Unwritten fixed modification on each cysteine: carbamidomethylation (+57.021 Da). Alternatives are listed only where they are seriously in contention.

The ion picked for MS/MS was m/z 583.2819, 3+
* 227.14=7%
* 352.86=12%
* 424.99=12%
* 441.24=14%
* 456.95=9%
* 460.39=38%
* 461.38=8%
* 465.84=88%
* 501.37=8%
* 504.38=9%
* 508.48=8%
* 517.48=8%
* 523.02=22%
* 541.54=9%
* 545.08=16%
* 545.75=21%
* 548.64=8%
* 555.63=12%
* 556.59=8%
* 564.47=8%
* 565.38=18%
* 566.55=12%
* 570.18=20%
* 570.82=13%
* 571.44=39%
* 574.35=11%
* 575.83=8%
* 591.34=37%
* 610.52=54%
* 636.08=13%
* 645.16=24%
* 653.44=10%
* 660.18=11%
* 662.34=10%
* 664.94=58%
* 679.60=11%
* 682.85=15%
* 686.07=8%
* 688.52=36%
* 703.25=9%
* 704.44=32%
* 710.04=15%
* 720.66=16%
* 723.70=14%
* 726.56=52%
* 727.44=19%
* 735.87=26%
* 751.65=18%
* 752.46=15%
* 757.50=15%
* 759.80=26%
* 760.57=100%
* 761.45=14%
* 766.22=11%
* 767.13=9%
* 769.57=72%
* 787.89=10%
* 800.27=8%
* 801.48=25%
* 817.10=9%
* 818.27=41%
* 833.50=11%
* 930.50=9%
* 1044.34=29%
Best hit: ESLEEDDPELMSIIK
Chance of being right: 0.99
Modifications: none
Chemical formula: C74H122N16O30S
Theoretical neutral mass: 1746.8233 Da
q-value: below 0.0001
Precursor neutral mass: 1746.824 Da
Stretches of unproven order: E1-L3, E4-D6, I13-K15
Annotated peaks: y8++ 465.84 | b7+ 818.27 | y4+ 460.39 | y5+ 591.34 | b12++ 688.52 | y6+ 704.44 | b9+ 1044.34 | b13-H2O++ 735.87 | y11++ or b11++ 645.16 | b5-H2O+ or b10-H2O++ 570.18 | y13-H2O++ 757.50 | y12++ 710.04 | b4-H2O+ 441.24 | y6++ 352.86 | y5-NH3+ 574.35 | y7+ 833.50 | b6+ 703.25 | y8+ 930.50 | y4+ isotope 461.38 | b7-H2O+ 800.27

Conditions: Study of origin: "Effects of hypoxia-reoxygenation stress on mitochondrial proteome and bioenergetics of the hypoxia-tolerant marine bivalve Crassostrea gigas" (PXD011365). The sample was taken from Magallana gigas. Sample details: material: gill mitochondria; extract: phosphoprotein-enriched mitochondrial proteins. The proteins were cleaved with trypsin. Fragment tolerance: 0.5 m/z.